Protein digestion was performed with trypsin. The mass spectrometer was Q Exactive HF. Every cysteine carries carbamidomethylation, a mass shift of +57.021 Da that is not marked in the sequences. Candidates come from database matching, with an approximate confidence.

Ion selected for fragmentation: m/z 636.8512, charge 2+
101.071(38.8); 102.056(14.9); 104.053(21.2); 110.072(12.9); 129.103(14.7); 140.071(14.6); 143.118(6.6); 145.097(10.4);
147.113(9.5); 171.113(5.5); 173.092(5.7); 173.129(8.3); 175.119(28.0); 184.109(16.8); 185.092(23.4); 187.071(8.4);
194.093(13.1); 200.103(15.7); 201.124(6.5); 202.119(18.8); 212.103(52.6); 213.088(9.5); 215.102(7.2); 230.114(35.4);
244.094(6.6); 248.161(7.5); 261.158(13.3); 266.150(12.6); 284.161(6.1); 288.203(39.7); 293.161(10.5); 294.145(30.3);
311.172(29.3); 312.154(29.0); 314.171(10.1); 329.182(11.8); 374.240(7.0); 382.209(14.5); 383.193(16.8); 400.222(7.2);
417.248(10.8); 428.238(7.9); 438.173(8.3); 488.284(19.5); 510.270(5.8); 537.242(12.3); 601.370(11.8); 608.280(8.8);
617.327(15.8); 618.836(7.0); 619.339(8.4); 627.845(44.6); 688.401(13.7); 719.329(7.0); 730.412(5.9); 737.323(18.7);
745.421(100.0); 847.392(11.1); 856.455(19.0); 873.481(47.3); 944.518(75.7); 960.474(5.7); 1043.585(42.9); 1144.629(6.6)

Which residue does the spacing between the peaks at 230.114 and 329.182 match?
gap=99.068; residue=valine (V); residue mass=99.068

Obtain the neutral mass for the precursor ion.
The m/z less the proton mass (1.00728), all multiplied by 2, is 1271.688 Da.

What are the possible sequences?
QTVAQGSLAELR, probability 0.99

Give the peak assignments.
101.071 = a1 | 102.056 = Imm-E | 143.118 = int VA-CO | 171.113 = int VA | 173.129 = int TV-CO | 175.119 = y1 | 200.103 = int AQ | 201.124 = int TV | 202.119 = a2 | 212.103 = b2-H2O | 213.088 = b2-NH3 | 230.114 = b2 | 288.203 = y2 | 311.172 = b3-H2O | 312.154 = b3-NH3 | 314.171 = int LAE | 329.182 = b3 | 382.209 = b4-H2O | 383.193 = b4-NH3 | 400.222 = b4 | 417.248 = y3 | 428.238 = y8-H2O^2 | 488.284 = y4 | 510.270 = b5-H2O | 601.370 = y5 | 627.845 = prec-H2O^2 | 688.401 = y6 | 745.421 = y7 | 856.455 = b9 | 873.481 = y8 | 944.518 = y9 | 1043.585 = y10 | 1144.629 = y11

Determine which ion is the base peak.
For m/z 745.421, the assignment is y7: the last 7 residues (GSLAELR), charge 1+.